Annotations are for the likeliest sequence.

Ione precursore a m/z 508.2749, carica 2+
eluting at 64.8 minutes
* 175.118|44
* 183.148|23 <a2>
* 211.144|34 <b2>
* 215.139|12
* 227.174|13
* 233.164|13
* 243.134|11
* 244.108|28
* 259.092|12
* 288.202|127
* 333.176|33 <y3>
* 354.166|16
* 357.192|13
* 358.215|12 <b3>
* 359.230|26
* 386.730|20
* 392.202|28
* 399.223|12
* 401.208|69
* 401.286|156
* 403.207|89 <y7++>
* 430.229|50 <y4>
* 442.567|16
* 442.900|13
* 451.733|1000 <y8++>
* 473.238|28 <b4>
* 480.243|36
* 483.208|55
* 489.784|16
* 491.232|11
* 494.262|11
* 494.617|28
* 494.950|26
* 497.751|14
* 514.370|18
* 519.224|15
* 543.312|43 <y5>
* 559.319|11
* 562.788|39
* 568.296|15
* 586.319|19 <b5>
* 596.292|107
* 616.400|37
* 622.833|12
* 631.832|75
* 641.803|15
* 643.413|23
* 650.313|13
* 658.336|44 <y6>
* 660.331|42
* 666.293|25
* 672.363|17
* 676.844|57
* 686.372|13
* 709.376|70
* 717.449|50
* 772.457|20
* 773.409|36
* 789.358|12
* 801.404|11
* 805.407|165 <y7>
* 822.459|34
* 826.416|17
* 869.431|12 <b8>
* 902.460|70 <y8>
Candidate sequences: {"IPFN[+0.9840]IPGEK": "99%"}
Modified residues: deamidation on N4 | Precursor mass error: -3.3 ppm | Explained intensity: 50% | Cleavages seen: 7 of 8 | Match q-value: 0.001 | Measured neutral mass: 1014.535 Da | Order not fixed by the main ion series: G7-E8

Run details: Protease used: trypsin. Setup: LTQ Orbitrap Velos, CID.